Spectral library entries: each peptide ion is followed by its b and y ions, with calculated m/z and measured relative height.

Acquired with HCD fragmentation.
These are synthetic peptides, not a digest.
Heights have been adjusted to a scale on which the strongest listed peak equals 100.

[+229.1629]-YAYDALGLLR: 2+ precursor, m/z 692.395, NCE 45
175.119 : 100.0 <y1>
742.361 : 54.0 <b4>
642.430 : 42.0 <y6>
393.234 : 40.0 <b1>
464.271 : 27.0 <b2>
813.398 : 25.0 <b5>
288.203 : 11.0 <y2>
983.504 : 10.0 <b7>
627.334 : 8.0 <b3>
458.309 : 7.0 <y4>
926.482 : 6.0 <b6>
401.287 : 4.0 <y3>
571.393 : 4.0 <y5>
991.557 : 4.0 <y9>
757.457 : 3.0 <y7>
920.520 : 2.0 <y8>

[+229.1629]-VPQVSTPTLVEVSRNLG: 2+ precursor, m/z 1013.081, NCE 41
329.239 : 100.0 <b1>
1184.663 : 30.0 <y11>
1696.923 : 19.0 <y16>
645.368 : 16.0 <y6>
1372.743 : 16.0 <y13>
554.350 : 13.0 <b3>
546.299 : 8.0 <y5>
841.498 : 8.0 <b6>
653.418 : 7.0 <b4>
740.450 : 7.0 <b5>
873.479 : 7.0 <y8>
459.267 : 6.0 <y4>
774.410 : 6.0 <y7>
1285.711 : 6.0 <y12>
1471.812 : 6.0 <y14>
986.563 : 5.0 <y9>
426.291 : 3.0 <b2>
1039.599 : 3.0 <b8>

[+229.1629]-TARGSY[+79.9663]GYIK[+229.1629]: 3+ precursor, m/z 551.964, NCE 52
376.276 : 100.0 <y1>
331.218 : 45.0 <b1>
489.360 : 33.0 <y2>
402.255 : 31.0 <b2>
279.682 : 24.0 <b3 2+>
351.708 : 11.0 <b5 2+>
308.192 : 10.0 <b4 2+>
709.445 : 9.0 <y4>
473.223 : 6.0 <b6 2+>
501.734 : 6.0 <b7 2+>
652.423 : 5.0 <y3>
558.356 : 4.0 <b3>
615.378 : 2.0 <b4>
583.266 : 1.0 <b8 2+>
1002.461 : 1.0 <b7>

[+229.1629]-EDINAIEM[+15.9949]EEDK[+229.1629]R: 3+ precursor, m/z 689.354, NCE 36
266.692 : 100.0 <y2 2+>
772.404 : 39.0 <b5>
474.240 : 30.0 <b2>
701.367 : 25.0 <b4>
683.348 : 19.0 <y9 2+>
885.488 : 17.0 <b6>
1014.531 : 16.0 <b7>
388.727 : 13.0 <y4 2+>
532.377 : 13.0 <y2>
175.119 : 11.0 <y1>
587.324 : 10.0 <b3>
324.206 : 9.0 <y3 2+>
359.213 : 8.0 <b1>
453.248 : 7.0 <y5 2+>
796.911 : 5.0 <y11 2+>
526.766 : 4.0 <y6 2+>
946.472 : 4.0 <b12 2+>
776.446 : 2.0 <y4>
854.425 : 2.0 <y12 2+>
905.489 : 2.0 <y5>
1534.678 : 2.0 <b11>
647.404 : 1.0 <y3>
1181.567 : 1.0 <y7>

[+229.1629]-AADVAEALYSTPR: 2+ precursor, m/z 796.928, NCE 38
487.271 : 100.0 <b3>
857.457 : 50.8 <b7>
301.207 : 44.4 <b1>
786.419 : 38.1 <b6>
272.172 : 30.2 <y2>
1106.584 : 30.2 <y10>
586.340 : 28.6 <b4>
970.541 : 25.4 <b8>
657.377 : 23.8 <b5>
807.436 : 23.8 <y7>
372.244 : 20.6 <b2>
1007.516 : 14.3 <y9>
175.119 : 12.7 <y1>
1292.648 : 12.7 <y12>
1221.611 : 9.5 <y11>
623.315 : 7.9 <y5>
373.219 : 6.3 <y3>
460.251 : 6.3 <y4>
936.479 : 6.3 <y8>
736.399 : 4.8 <y6>
1133.604 : 4.8 <b9>
1220.636 : 1.6 <b10>